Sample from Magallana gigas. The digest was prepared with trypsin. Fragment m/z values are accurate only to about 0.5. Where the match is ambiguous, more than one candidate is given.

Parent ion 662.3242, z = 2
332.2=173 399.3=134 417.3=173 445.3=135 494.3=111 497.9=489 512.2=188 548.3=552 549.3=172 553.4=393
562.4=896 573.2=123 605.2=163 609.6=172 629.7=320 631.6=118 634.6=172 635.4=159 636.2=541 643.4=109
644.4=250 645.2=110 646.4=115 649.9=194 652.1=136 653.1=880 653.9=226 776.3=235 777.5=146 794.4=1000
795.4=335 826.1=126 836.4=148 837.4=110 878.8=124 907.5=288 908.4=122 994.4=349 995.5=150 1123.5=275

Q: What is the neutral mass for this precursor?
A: Computed: 1322.634 Da. Method: (m/z − 1.00728) × 2.

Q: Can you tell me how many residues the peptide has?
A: Residues: 11.

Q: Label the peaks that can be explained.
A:
548.3  y4
332.2  y5++
794.4  y6
994.4  y8
497.9  y8++
1123.5  y9
562.4  y9++
776.3  b7
646.4  y5-NH3
512.2  b5-H2O
643.4  b6-H2O
399.3  b4-H2O or y3-H2O
417.3  y3 or b4
907.5  y7 or b8
653.1  precursor-H2O++
549.3  y4 M+1
777.5  b7 M+1
795.4  y6 M+1
995.5  y8 M+1

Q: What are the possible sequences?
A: SIESIMDMNKR
Est. probability: 99%

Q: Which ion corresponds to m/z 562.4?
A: Assignment for m/z 562.4: y9++, i.e. the last 9 residues (ESIMDMNKR), charge 2+.